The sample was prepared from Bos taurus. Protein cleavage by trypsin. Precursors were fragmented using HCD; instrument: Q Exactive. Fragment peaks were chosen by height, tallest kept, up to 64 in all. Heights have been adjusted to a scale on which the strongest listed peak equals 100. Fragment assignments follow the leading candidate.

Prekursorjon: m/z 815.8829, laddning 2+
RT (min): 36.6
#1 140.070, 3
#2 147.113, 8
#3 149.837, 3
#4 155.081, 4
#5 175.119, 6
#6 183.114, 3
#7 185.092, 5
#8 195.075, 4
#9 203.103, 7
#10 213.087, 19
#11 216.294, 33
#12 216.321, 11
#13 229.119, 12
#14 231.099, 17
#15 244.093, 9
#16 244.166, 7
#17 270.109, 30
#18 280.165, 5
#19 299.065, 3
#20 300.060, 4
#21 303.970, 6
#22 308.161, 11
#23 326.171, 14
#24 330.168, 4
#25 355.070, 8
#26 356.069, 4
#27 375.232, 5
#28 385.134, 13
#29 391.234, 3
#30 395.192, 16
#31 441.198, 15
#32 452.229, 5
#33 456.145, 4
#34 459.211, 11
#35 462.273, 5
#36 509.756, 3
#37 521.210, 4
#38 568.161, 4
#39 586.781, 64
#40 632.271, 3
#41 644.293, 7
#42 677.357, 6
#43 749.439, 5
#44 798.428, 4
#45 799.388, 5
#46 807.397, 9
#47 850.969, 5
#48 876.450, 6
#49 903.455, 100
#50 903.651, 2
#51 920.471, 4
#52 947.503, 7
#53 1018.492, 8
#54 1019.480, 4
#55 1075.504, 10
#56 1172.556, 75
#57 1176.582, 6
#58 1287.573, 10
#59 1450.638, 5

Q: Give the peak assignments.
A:
- y1, 175.119
- y3, 375.232
- y4, 462.273
- y6, 677.357
- y8, 903.455
- y8++, 452.229
- y9, 1018.492
- y10, 1075.504
- y11, 1172.556
- y11++, 586.781
- y12, 1287.573
- y12++, 644.293
- b2, 231.099
- b4, 459.211
- y7-NH3++, 395.192
- b2-H2O, 213.087
- b3-H2O, 326.171
- b4-H2O, 441.198
- a2, 203.103
- int PG, 155.081
- int LD, 229.119
- int DPG, 270.109
- int TLD, 330.168
- int DPGD, 385.134

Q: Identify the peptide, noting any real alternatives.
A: ETLDPGDPETNSTVR
Probability: 99%

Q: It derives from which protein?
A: Pre-mRNA-processing factor 39 (PRPF39, F6RTG2), residues 173 to 187.